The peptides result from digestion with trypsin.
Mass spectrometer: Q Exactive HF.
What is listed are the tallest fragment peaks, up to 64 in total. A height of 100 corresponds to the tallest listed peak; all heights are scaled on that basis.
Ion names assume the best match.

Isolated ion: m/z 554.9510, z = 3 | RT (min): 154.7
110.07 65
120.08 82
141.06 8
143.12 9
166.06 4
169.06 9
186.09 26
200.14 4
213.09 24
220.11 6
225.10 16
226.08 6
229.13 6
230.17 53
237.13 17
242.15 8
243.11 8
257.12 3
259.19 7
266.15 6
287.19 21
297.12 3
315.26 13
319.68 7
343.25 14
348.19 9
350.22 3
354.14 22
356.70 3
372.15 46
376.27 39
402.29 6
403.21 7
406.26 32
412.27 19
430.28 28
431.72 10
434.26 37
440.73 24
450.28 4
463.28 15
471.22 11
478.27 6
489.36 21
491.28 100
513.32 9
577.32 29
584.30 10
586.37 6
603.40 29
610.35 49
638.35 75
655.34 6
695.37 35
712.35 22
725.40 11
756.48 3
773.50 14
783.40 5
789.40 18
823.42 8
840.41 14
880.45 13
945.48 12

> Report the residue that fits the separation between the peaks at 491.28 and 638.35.
A residue mass of 147.07, that of phenylalanine (F), matches the observed gap of 147.07.

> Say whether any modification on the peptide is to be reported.
Yes, the peptide bears a TMT 6/10/11-plex tag on the N-terminus.

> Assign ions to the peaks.
immonium H = 110.07; immonium F = 120.08; int GQ = 186.09; int HS = 225.10; intact tag = 230.17; int VH = 237.13; int GAL = 242.15; int GQG = 243.11; int QGA = 257.12; a1 = 259.19; b1 = 287.19; int LVH = 350.22; y3-H2O = 354.14; y3 = 372.15; a2 = 406.26; b2 = 434.26; a3 = 463.28; y4 = 471.22; b3 = 491.28; y5 = 584.30; a4 = 610.35; b4 = 638.35; y6 = 655.34; b5 = 695.37; y7 = 712.35; y8 = 783.40; b6 = 823.42; y9 = 840.41; b7 = 880.45

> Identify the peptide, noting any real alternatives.
1. (+229.16)-GFGFGQGAGALVHSE - 99%

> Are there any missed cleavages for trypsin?
No, none.

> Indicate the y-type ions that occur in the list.
y3, y4, y5, y6, y7, y8 and y9.

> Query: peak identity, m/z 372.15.
m/z 372.15 is y3: the last 3 residues (HSE), charge 1+.

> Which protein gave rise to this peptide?
Cysteine and glycine-rich protein 1 (Csrp1, P97315, Mus musculus), residues 179 to 193; the same sequence is also encoded elsewhere (other genes: 1).